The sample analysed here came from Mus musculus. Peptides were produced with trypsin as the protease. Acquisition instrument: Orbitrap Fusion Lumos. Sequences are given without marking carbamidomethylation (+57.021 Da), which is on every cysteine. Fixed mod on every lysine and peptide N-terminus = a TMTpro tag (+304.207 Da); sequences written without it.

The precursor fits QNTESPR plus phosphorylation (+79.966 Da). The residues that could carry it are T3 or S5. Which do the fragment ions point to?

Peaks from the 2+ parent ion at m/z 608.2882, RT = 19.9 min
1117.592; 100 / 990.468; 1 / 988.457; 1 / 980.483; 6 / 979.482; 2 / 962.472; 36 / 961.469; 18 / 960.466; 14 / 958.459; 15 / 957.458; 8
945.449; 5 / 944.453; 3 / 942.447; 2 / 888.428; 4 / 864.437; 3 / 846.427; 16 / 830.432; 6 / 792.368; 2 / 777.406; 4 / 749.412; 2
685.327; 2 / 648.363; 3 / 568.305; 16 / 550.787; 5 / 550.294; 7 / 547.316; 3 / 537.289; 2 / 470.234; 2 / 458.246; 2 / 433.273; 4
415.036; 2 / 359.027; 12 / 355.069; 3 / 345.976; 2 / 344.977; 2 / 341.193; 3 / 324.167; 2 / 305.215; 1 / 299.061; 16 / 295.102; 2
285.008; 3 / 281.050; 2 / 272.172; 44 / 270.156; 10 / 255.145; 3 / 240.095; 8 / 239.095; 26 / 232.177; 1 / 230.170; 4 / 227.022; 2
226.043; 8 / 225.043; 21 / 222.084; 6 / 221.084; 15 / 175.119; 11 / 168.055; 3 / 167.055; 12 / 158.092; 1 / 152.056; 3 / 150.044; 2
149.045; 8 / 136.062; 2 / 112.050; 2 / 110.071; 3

b3 at 648.363 and b4 at 777.406: consistent with S5, not with T3. It sits on S5: QNTES[+79.9663]PR.

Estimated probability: 0.99
Interpreted peaks: 175.119 is y1, 272.172 is y2, 433.273 is b1, 547.316 is b2, 648.363 is b3, 777.406 is b4, 158.092 is y1-NH3, 255.145 is y2-NH3, 341.193 is y3-H3PO4, 470.234 is y4-H3PO4, 685.327 is y6-H3PO4, 846.427 is b5-H3PO4, 749.412 is a4, 305.215 is cleaved tag